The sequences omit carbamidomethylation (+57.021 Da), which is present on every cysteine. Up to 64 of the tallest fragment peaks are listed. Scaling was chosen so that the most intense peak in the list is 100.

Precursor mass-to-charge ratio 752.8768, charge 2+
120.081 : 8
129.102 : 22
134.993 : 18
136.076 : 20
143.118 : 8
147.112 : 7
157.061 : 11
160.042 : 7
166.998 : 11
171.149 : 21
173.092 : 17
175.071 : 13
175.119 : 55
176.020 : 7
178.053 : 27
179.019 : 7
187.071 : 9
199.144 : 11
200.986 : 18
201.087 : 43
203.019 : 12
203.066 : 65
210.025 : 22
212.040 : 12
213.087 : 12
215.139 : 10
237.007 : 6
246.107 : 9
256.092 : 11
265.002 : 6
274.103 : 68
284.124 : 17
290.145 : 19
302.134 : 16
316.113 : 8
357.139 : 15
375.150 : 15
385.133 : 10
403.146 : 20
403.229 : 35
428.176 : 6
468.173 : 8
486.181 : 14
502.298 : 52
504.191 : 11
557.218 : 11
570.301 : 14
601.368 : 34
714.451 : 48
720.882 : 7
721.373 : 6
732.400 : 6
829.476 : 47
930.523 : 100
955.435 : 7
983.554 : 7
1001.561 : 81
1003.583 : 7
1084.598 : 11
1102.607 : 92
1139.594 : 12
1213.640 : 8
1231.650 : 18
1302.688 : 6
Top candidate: SDAETATDLVVLDR - 0.99
Mods: none
Calculated mass: 1503.7417 Da
Precursor error: -1.7 ppm
Intensity explained: 75%
Bond coverage: 12 of 13
Protein match: Endoribonuclease Dicer (Dicer1, Q8R418)
Location: 232-245
Protein's organism: Mus musculus
Order taken from the database: S1-D2
Annotation:
- internal VV-28, 171.149
- internal TA, 173.092
- a(2), 175.071
- y(1), 175.119
- internal DA, 187.071
- internal VV, 199.144
- internal AE, 201.087
- b(2), 203.066
- a(3), 246.107
- b(3)-18, 256.092
- b(3), 274.103
- internal AET-18, 284.124
- y(2), 290.145
- internal AET, 302.134
- internal DAE, 316.113
- a(4), 375.150
- b(4)-18, 385.133
- b(4), 403.146
- y(3), 403.229
- b(5)-18, 486.181
- y(4), 502.298
- b(5), 504.191
- b(6)-18, 557.218
- y(5), 601.368
- y(6), 714.451
- y(7), 829.476
- y(8), 930.523
- y(9)-18, 983.554
- y(9), 1001.561
- y(10)-18, 1084.598
- y(10), 1102.607
- y(11)-18, 1213.640
- y(11), 1231.650
- y(12), 1302.688

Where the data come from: Source species: Mus musculus. The study asks which proteins interact with the endonuclease DICER in male germ cells, as part of work on DICER's role in processing pericentric major satellite repeat transcripts during spermatogenesis. DICER was immunoprecipitated from juvenile mouse testis lysate in two replicates and compared with a rabbit IgG control immunoprecipitation. Sample conditions: material: testis lysate; time: 17-18 days postpartum; treatment: anti-DICER immunoprecipitation; extract: immunoprecipitate, on-bead trypsin digest. Cleaved with trypsin. The peptide ions were fragmented by HCD; the mass spectrometer was Q Exactive HF-X.